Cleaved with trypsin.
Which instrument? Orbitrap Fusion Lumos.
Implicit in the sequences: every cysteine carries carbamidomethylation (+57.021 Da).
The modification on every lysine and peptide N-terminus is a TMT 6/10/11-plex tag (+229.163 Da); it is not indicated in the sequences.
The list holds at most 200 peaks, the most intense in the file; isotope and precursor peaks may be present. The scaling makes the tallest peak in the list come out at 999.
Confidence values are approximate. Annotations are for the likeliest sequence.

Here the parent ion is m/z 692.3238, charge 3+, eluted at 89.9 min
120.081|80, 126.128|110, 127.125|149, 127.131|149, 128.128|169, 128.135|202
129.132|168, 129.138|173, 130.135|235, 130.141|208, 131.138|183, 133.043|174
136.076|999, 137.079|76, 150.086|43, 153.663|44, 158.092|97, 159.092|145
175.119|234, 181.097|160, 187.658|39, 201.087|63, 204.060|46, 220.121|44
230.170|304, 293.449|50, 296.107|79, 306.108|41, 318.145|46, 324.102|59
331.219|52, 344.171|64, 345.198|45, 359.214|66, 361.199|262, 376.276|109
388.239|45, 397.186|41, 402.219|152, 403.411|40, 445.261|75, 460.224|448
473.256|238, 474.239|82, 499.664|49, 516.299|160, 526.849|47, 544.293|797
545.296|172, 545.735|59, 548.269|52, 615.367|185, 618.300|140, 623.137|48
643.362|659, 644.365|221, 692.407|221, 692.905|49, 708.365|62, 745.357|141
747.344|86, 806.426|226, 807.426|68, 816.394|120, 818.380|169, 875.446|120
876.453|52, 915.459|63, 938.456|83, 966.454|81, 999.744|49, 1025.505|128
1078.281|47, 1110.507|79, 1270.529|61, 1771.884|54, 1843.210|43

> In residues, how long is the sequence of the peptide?
The peptide has 16 residues.

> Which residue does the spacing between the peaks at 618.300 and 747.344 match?
A difference of 129.044 is observed; it matches glutamate (E), residue mass 129.043.

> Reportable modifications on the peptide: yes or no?
No.

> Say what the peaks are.
175.119 (y1) | 361.199 (y2) | 618.300 (y5) | 747.344 (y6) | 818.380 (y7) | 402.219 (b2) | 473.256 (b3) | 544.293 (b4) | 643.362 (b5) | 806.426 (b6) | 966.454 (b7) | 158.092 (y1-NH3) | 344.171 (y2-NH3) | 445.261 (a3) | 516.299 (a4) | 615.367 (a5) | 938.456 (a7) | 201.087 (internal AE) | 296.107 (internal YC-CO) | 324.102 (internal YC) | 133.043 (imm C(cam)) | 136.076 (imm Y) | 159.092 (imm W) | 230.170 (intact tag) | 126.128 (tag reporter) | 127.125 (tag reporter) | 127.131 (tag reporter) | 128.128 (tag reporter) | 128.135 (tag reporter) | 129.132 (tag reporter) | 129.138 (tag reporter) | 130.135 (tag reporter) | 130.141 (tag reporter) | 131.138 (tag reporter) | 137.079 (imm Y M+1) | 545.296 (b4 M+1) | 644.365 (b5 M+1) | 807.426 (b6 M+1)

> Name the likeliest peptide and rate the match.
{"GDAAVYCYQAEAGEWR": "firm, 99%"}

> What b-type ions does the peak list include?
b2, b3, b4, b5, b6 and b7.

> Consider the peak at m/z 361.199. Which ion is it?
At m/z 361.199: y2, corresponding to the last 2 residues (WR), charge 1+.